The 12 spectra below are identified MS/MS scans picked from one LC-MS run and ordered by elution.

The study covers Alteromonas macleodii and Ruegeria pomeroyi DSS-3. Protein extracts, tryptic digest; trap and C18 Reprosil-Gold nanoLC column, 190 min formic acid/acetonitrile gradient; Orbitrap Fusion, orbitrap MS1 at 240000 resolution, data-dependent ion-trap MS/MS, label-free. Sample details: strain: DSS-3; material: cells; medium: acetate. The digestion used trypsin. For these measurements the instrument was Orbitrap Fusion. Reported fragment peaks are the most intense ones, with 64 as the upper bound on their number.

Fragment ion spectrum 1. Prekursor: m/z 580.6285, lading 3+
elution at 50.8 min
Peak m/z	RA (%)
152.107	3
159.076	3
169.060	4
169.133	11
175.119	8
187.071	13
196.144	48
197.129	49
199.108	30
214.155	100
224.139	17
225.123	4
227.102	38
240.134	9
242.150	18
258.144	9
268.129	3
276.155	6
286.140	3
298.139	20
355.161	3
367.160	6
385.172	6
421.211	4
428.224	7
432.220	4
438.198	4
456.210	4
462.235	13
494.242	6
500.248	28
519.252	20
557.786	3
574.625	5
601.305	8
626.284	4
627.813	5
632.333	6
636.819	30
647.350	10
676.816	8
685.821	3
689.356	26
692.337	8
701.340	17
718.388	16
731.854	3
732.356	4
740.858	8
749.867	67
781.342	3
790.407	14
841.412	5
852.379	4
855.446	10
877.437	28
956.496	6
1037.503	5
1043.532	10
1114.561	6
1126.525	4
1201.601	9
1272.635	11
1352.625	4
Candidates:
1) QIPEASASTHAGKWEK - confident
Molecular formula: C76H118N22O25
Bond coverage: 12 of 15
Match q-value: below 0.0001
Protein: D-3-phosphoglycerate dehydrogenase (serA, Q5LN57)
Taxon: Ruegeria pomeroyi
Stretches of unproven order: Q1-I2, G12-K13, E15-K16
Peak assignments: {"y2": 276.155, "y3": 462.235, "y5": 647.350, "y6": 718.388, "y7": 855.446, "y7 2+": 428.224, "y8": 956.496, "y9": 1043.532, "y10": 1114.561, "y10 2+": 557.786, "y11": 1201.601, "y11 2+": 601.305, "y12": 1272.635, "y12 2+": 636.819, "y13 2+": 701.340, "y14 2+": 749.867, "y14 3+": 500.248, "b2": 242.150, "y2-H2O": 258.144, "y12-H2O 2+": 627.813, "y13-H2O 2+": 692.337, "y14-H2O 2+": 740.858, "b2-H2O": 224.139, "b2-NH3": 225.123, "a2": 214.155, "parent-H2O 3+": 574.625, "internal AS": 159.076, "internal PE-CO": 199.108, "internal PE": 227.102, "internal PEA": 298.139, "internal PEAS": 385.172, "internal PEASA": 456.210}

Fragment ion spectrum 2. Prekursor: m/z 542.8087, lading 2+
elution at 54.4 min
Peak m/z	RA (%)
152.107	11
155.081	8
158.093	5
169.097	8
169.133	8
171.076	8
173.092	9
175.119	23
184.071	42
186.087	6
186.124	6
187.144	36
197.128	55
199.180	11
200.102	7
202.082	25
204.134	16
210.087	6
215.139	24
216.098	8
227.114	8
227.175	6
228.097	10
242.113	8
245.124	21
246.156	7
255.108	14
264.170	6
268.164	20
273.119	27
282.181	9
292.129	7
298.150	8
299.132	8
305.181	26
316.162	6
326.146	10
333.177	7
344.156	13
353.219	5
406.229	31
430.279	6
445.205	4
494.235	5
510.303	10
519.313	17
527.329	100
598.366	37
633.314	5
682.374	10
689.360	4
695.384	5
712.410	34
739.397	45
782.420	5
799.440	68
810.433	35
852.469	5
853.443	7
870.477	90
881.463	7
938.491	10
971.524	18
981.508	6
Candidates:
1) LTASNAPALAR - confident
Molecular formula: C46H81N15O15
Bond coverage: 9 of 10
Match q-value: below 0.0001
Protein: DNA-binding protein, putative (SPO1090, Q5LUG4)
Taxon: Ruegeria pomeroyi
Stretches of unproven order: A8-L9
Peak assignments: {"y1": 175.119, "y2": 246.156, "y4": 430.279, "y5": 527.329, "y5 2+": 264.170, "y6": 598.366, "y7": 712.410, "y8": 799.440, "y9": 870.477, "y10": 971.524, "b2": 215.139, "y1-NH3": 158.093, "y5-NH3": 510.303, "y7-NH3": 695.384, "y8-NH3": 782.420, "y9-H2O": 852.469, "b2-H2O": 197.128, "b3-H2O": 268.164, "a2": 187.144, "internal TA-H2O": 155.081, "internal AP": 169.097, "internal TA": 173.092, "internal SN-H2O": 184.071, "internal NA": 186.087, "internal SN": 202.082, "internal ASN-H2O": 255.108, "internal ASN": 273.119, "internal PAL": 282.181, "internal ASNA": 344.156, "internal APAL": 353.219}

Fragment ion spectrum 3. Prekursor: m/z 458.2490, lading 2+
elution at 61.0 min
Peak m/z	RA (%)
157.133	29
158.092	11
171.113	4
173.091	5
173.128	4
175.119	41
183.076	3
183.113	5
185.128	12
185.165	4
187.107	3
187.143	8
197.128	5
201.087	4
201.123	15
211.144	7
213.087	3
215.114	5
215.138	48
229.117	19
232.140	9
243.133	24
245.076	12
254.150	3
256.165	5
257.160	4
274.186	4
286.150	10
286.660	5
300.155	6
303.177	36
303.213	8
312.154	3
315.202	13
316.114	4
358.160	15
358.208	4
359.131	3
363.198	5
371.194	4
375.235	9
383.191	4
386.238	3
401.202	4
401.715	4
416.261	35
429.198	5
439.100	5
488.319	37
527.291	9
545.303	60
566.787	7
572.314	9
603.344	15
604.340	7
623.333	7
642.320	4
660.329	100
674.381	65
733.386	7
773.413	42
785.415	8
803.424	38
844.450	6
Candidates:
1) AALDEIAGR - confident
Molecular formula: C38H66N12O14
Bond coverage: 8 of 8
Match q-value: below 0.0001
Protein: Metallo-beta-lactamase family protein (SPO2038, Q5LRT6)
Taxon: Ruegeria pomeroyi
Stretches of unproven order: none
Peak assignments: {"y1": 175.119, "y2": 232.140, "y3": 303.177, "y4": 416.261, "y5": 545.303, "y6": 660.329, "y7": 773.413, "y8": 844.450, "b3": 256.165, "b4": 371.194, "y1-NH3": 158.092, "y2-NH3": 215.114, "y3-NH3": 286.150, "y5-H2O": 527.291, "y6-H2O": 642.320, "internal AL-CO": 157.133, "internal AL": 185.128, "internal LD-CO": 201.123, "internal EI-CO": 215.138, "internal LD": 229.117, "internal EI": 243.133, "internal DE": 245.076, "internal ALD": 300.155, "internal LDE": 358.160, "internal ALDE": 429.198}

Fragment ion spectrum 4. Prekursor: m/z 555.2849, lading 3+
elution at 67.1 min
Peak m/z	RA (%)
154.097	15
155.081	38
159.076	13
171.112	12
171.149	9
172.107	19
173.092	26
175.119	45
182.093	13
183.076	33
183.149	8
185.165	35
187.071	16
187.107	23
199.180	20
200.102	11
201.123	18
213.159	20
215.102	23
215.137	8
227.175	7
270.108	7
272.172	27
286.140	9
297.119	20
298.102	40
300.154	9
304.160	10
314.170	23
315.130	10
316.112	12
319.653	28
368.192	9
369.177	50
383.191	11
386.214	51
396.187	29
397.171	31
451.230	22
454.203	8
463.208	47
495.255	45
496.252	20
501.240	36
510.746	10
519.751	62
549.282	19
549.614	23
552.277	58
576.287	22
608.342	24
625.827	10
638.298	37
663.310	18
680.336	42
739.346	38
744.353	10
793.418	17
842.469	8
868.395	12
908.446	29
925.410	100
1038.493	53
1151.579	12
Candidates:
1) QADVVILGETHDNPR - confident
Molecular formula: C70H114N22O25
Bond coverage: 13 of 14
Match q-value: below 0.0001
Protein: Haem-binding uptake Tiki superfamily ChaN domain-containing protein (SPO0407, Q5LWD5)
Taxon: Ruegeria pomeroyi
Stretches of unproven order: Q1-A2
Peak assignments: {"y1": 175.119, "y2": 272.172, "y3": 386.214, "y4": 501.240, "y5": 638.298, "y5 2+": 319.653, "y6": 739.346, "y7": 868.395, "y8": 925.410, "y8 2+": 463.208, "y9": 1038.493, "y9 2+": 519.751, "y10": 1151.579, "y10 2+": 576.287, "y11 2+": 625.827, "b2": 200.102, "b3": 315.130, "y8-H2O 2+": 454.203, "y9-H2O 2+": 510.746, "b2-H2O": 182.093, "b2-NH3": 183.076, "b3-H2O": 297.119, "b3-NH3": 298.102, "b4-H2O": 396.187, "b4-NH3": 397.171, "b5-H2O": 495.255, "b6-H2O": 608.342, "a2": 172.107, "parent-H2O 3+": 549.282, "internal AD-CO": 159.076, "internal LG": 171.112, "internal VI-CO": 185.165, "internal AD": 187.071, "internal DV-CO": 187.107, "internal IL-CO": 199.180, "internal VI": 213.159, "internal DV": 215.102, "internal IL": 227.175, "internal ADV": 286.140, "internal LGE": 300.154, "internal DVV": 314.170, "parent-H2O 3+ 13C": 549.614}
Likely co-fragmented peptide: EADLQTFER (2+, m/z 554.77): y2 304.160, b3 316.112, y3 451.230, y4 552.277, y5 680.336, y6 793.418, y7 908.446

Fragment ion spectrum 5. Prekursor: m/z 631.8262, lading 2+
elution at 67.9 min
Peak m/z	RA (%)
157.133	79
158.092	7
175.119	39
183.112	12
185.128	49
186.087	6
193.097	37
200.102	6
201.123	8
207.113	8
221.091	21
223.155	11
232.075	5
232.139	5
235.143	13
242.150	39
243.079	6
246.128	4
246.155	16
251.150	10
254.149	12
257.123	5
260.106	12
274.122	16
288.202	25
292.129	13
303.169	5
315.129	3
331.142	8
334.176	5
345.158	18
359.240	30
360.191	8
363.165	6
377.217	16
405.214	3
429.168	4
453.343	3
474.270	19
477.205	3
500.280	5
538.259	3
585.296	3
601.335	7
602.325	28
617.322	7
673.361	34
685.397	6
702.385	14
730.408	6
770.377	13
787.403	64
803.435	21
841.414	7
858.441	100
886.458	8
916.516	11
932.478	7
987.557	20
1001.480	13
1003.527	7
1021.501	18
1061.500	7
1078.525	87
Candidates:
1) ALGYANAQDIAR - confident
Molecular formula: C54H87N17O18
Bond coverage: 10 of 11
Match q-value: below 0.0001
Protein: ATP synthase gamma chain (atpG, Q5LNP0)
Taxon: Ruegeria pomeroyi
Stretches of unproven order: A1-L2
Peak assignments: {"y1": 175.119, "y2": 246.155, "y3": 359.240, "y4": 474.270, "y5": 602.325, "y6": 673.361, "y7": 787.403, "y8": 858.441, "y9": 1021.501, "y10": 1078.525, "b2": 185.128, "b3": 242.150, "b4": 405.214, "y1-NH3": 158.092, "y5-NH3": 585.296, "y7-NH3": 770.377, "y8-NH3": 841.414, "y10-NH3": 1061.500, "a2": 157.133, "a4": 377.217, "internal AN": 186.087, "internal GY-CO": 193.097, "internal AQ": 200.102, "internal GY": 221.091, "internal ANA": 257.123, "internal GYA": 292.129, "internal AQD": 315.129, "internal LGY": 334.176}
Likely co-fragmented peptide: LC[Carbamidomethyl]ALTTAQAVGR (2+, m/z 630.84): y2 232.139, b2 274.122, b3 345.158, y7 702.385, y8 803.435, y9 916.516, y10 987.557

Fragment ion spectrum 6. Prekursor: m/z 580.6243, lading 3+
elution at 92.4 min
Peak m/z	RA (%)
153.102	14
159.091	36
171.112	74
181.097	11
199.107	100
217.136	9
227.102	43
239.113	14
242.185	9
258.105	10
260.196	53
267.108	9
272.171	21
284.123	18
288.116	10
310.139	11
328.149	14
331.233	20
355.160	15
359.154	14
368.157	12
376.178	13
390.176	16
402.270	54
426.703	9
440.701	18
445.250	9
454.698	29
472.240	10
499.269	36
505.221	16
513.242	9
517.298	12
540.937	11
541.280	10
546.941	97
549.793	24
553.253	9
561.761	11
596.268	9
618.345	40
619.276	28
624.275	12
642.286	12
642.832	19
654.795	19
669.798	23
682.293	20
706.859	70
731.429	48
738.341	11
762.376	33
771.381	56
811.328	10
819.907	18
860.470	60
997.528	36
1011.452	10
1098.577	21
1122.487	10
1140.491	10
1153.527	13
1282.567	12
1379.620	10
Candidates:
1) TPEGAWTHEITDAALK - confident
Molecular formula: C77H118N20O26
Bond coverage: 13 of 15
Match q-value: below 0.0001
Protein: Thiamine pyrimidine synthase (SPO1788, Q5LSI0)
Taxon: Ruegeria pomeroyi
Stretches of unproven order: G4-A5, L15-K16
Peak assignments: {"y2": 260.196, "y3": 331.233, "y4": 402.270, "y5": 517.298, "y6": 618.345, "y7": 731.429, "y8": 860.470, "y9": 997.528, "y9 2+": 499.269, "y10": 1098.577, "y10 2+": 549.793, "y11 2+": 642.832, "y13 2+": 706.859, "y14 2+": 771.381, "y15 2+": 819.907, "y15 3+": 546.941, "b2": 199.107, "b3": 328.149, "b6": 642.286, "b8 2+": 440.701, "b9 2+": 505.221, "b10 2+": 561.761, "b12 2+": 669.798, "y2-H2O": 242.185, "y10-NH3 2+": 541.280, "y14-H2O 2+": 762.376, "b2-H2O": 181.097, "b3-H2O": 310.139, "b6-H2O": 624.275, "a2": 171.112, "internal PE": 227.102, "internal TH": 239.113, "internal HE": 267.108, "internal PEG": 284.123, "internal TDA": 288.116, "internal PEGA": 355.160, "internal TDAA": 359.154, "internal THE": 368.157, "W immonium": 159.091}

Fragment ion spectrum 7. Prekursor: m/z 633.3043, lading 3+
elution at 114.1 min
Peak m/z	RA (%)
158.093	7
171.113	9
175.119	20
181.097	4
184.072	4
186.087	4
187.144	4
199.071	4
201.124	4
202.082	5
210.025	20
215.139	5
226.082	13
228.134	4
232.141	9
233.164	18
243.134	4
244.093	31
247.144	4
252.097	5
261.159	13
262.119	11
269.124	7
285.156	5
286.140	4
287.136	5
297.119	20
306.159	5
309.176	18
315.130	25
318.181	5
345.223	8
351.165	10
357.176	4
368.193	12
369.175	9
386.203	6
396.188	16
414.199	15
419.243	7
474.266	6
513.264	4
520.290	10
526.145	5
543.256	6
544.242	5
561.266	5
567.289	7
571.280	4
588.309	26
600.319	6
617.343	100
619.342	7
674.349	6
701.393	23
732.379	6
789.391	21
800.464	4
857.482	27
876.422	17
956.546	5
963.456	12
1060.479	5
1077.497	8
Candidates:
1) ENAVFLFNSSGDPTLMR - probable
Molecular formula: C83H128N22O27S
Bond coverage: 14 of 16
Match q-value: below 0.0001
Protein: Beta sliding clamp (dnaN, Q5LWV3)
Taxon: Ruegeria pomeroyi
Stretches of unproven order: E1-N2, G11-D12
Peak assignments: {"y1": 175.119, "y2": 306.159, "y3": 419.243, "y4": 520.290, "y5": 617.343, "y5 2+": 309.176, "y7": 789.391, "y8": 876.422, "y9": 963.456, "y10": 1077.497, "b2": 244.093, "b3": 315.130, "b4": 414.199, "b5": 561.266, "b6": 674.349, "y1-NH3": 158.093, "y5-NH3": 600.319, "y10-NH3": 1060.479, "b2-H2O": 226.082, "b3-H2O": 297.119, "b4-H2O": 396.188, "b5-H2O": 543.256, "b5-NH3": 544.242, "a3": 287.136, "a4": 386.203, "internal AV": 171.113, "internal NS-H2O": 184.072, "internal NA": 186.087, "internal TL-CO": 187.144, "internal NS": 202.082, "internal TL": 215.139, "internal FL-CO": 233.164, "internal VF": 247.144, "internal FL": 261.159, "internal FN": 262.119, "internal NAV": 285.156, "internal AVF": 318.181}

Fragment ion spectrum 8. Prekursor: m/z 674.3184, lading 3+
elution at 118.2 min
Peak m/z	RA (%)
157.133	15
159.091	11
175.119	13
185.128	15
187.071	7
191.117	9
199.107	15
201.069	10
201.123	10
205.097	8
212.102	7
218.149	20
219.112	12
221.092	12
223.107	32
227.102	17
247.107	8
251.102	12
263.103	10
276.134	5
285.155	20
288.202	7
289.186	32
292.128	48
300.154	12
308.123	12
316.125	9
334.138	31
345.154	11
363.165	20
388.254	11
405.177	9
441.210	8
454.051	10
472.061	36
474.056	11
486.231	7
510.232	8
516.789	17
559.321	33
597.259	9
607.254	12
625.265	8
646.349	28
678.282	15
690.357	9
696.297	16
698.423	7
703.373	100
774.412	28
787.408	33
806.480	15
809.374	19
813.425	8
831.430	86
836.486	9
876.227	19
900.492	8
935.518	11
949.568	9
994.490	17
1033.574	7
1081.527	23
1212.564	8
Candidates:
1) SGFAFDALMSYGAGSGNVAAK - confident
Molecular formula: C89H133N23O29S
Bond coverage: 16 of 20
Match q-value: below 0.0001
Protein: DUF2125 domain-containing protein (SPO3441, Q5LMX1)
Taxon: Ruegeria pomeroyi
Stretches of unproven order: S1-F3, G16-N17, A20-K21
Peak assignments: {"y2": 218.149, "y3": 289.186, "y4": 388.254, "y6": 559.321, "y7": 646.349, "y8": 703.373, "y9": 774.412, "y10": 831.430, "y11": 994.490, "y12": 1081.527, "y13": 1212.564, "b3": 292.128, "b4": 363.165, "b5": 510.232, "b6": 625.265, "b7": 696.297, "b8": 809.374, "y2-NH3": 201.123, "y10-H2O": 813.425, "b4-H2O": 345.154, "b6-H2O": 607.254, "b7-H2O": 678.282, "internal AL-CO": 157.133, "internal AL": 185.128, "internal DA": 187.071, "internal FA-CO": 191.117, "internal GF": 205.097, "internal FA": 219.112, "internal YG": 221.092, "internal SY-CO": 223.107, "internal SY": 251.102, "internal FD": 263.103, "internal GFA": 276.134, "internal NVA": 285.155, "internal DAL": 300.154, "internal SYG": 308.123, "internal GSGN": 316.125, "internal AFD": 334.138, "internal AFDA": 405.177}

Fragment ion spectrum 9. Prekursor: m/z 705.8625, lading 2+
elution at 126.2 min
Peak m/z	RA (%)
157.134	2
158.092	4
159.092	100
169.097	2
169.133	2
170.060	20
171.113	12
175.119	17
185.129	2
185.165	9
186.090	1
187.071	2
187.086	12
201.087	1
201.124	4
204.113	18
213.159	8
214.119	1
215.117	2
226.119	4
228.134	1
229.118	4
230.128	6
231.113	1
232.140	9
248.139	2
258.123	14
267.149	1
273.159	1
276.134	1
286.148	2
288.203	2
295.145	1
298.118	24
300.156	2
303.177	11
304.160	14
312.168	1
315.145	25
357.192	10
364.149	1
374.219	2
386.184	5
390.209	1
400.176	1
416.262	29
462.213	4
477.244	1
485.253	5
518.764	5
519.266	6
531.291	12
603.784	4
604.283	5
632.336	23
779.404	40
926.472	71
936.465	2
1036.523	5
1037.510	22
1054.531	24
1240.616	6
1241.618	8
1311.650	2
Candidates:
1) VAWQFFTDLAGR - confident
Molecular formula: C67H95N17O17
Bond coverage: 11 of 11
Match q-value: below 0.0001
Protein: AAA+ ATPase domain-containing protein (SPO2680, Q5LQ16)
Taxon: Ruegeria pomeroyi
Stretches of unproven order: none
Peak assignments: {"y1": 175.119, "y2": 232.140, "y3": 303.177, "y4": 416.262, "y5": 531.291, "y6": 632.336, "y7": 779.404, "y7 2+": 390.209, "y8": 926.472, "y9": 1054.531, "y10": 1240.616, "y11": 1311.650, "b2": 171.113, "b3": 357.192, "b4": 485.253, "y1-NH3": 158.092, "y3-NH3": 286.148, "y9-H2O": 1036.523, "y9-NH3": 1037.510, "y9-H2O 2+": 518.764, "internal LA-CO": 157.134, "internal LA": 185.129, "internal DL-CO": 201.124, "internal DL": 229.118, "internal AW-CO": 230.128, "internal QF-CO": 248.139, "internal AW": 258.123, "internal FF-CO": 267.149, "internal QF": 276.134, "internal FF": 295.145, "internal DLA": 300.156, "internal WQ": 315.145, "internal FTD": 364.149, "internal AWQ": 386.184, "internal WQF": 462.213, "W immonium": 159.092, "y9-H2O 2+ 13C": 519.266, "y10 13C": 1241.618}

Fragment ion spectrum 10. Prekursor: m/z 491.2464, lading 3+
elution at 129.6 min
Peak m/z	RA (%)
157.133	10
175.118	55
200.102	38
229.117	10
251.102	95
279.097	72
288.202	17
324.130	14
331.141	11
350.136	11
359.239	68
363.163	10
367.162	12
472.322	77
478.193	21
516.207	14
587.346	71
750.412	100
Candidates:
1) DYAQMIYDLAIR - confident
Molecular formula: C66H102N16O20S
Bond coverage: 9 of 11
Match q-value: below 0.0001
Protein: Replicative DNA helicase (dnaB, Q5LQ41)
Taxon: Ruegeria pomeroyi
Stretches of unproven order: D1-Y2, M5-I6
Peak assignments: {"y1": 175.118, "y2": 288.202, "y3": 359.239, "y4": 472.322, "y5": 587.346, "y6": 750.412, "b2": 279.097, "b3": 350.136, "b4": 478.193, "a2": 251.102, "internal AQ": 200.102, "internal DL": 229.117, "internal AQM": 331.141, "internal YAQ": 363.163}

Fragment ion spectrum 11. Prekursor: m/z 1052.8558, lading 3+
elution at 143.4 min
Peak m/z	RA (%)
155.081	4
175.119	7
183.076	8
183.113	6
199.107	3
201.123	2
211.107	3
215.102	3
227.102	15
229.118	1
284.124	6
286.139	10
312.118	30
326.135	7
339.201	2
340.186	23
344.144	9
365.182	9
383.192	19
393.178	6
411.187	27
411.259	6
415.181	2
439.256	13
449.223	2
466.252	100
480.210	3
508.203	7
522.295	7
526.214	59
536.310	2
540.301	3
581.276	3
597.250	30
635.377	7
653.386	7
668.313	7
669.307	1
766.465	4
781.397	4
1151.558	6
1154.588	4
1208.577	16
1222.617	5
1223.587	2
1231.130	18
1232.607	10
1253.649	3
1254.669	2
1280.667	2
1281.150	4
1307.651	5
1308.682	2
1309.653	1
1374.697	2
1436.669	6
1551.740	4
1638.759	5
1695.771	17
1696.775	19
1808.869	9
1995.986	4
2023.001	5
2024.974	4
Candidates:
1) [Gln->pyro-Glu]-QAEVDAVPELVTLLGSDEVGPC[Carbamidomethyl]LISDPGHR - confident
Molecular formula: C136H218N36O48S
Bond coverage: 20 of 29
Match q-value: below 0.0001
Protein: Homoserine O-acetyltransferase (metAA, Q5LSN6)
Taxon: Ruegeria pomeroyi
Stretches of unproven order: Q1-A2, P8-V11, T12-L13, P21-L23, P27-H29
Peak assignments: {"y1": 175.119, "y4": 466.252, "y5": 581.276, "y6": 668.313, "y7": 781.397, "y10": 1151.558, "y11": 1208.577, "y12": 1307.651, "y13": 1436.669, "y14": 1551.740, "y15": 1638.759, "y16": 1695.771, "y17": 1808.869, "y19": 2023.001, "y23 2+": 1231.130, "y24 2+": 1280.667, "b2": 183.076, "b3": 312.118, "b4": 411.187, "b5": 526.214, "b6": 597.250, "y4-NH3": 449.223, "y23-NH3 2+": 1222.617, "b4-H2O": 393.178, "b5-H2O": 508.203, "a2": 155.081, "a3": 284.124, "a4": 383.192, "internal VT-H2O": 183.113, "internal PE-CO": 199.107, "internal VT": 201.123, "internal EV-H2O": 211.107, "internal VD": 215.102, "internal PE": 227.102, "internal EV": 229.118, "internal VDA": 286.139, "internal EVD-H2O": 326.135, "internal PEL": 340.186, "internal EVD": 344.144, "internal AEVD": 415.181, "internal VPEL": 439.256, "internal PELVT": 540.301, "internal PELVTL": 653.386, "y16 13C": 1696.775}

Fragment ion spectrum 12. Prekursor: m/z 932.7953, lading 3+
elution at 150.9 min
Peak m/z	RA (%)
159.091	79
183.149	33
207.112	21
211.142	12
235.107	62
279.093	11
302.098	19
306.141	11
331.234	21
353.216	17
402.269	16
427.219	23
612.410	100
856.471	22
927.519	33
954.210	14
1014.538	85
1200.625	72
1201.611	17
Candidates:
1) SFAPITDFFGVGDEIWSAEDPLAALK - probable
Molecular formula: C131H190N28O40
Bond coverage: 9 of 25
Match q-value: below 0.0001
Protein: Thiamine-phosphate pyrophosphorylase, putative (SPO2056, Q5LRR9)
Taxon: Ruegeria pomeroyi
Stretches of unproven order: S1-F2, P4-I15, E19-D20, P21-L22, A24-K26
Peak assignments: {"y3": 331.234, "y4": 402.269, "y6": 612.410, "y8": 856.471, "y9": 927.519, "y10": 1014.538, "y11": 1200.625, "b2": 235.107, "b3": 306.141, "a2": 207.112, "internal PI-CO": 183.149, "internal PI": 211.142, "internal GDE": 302.098, "internal PLAA": 353.216, "internal PITD": 427.219, "W immonium": 159.091}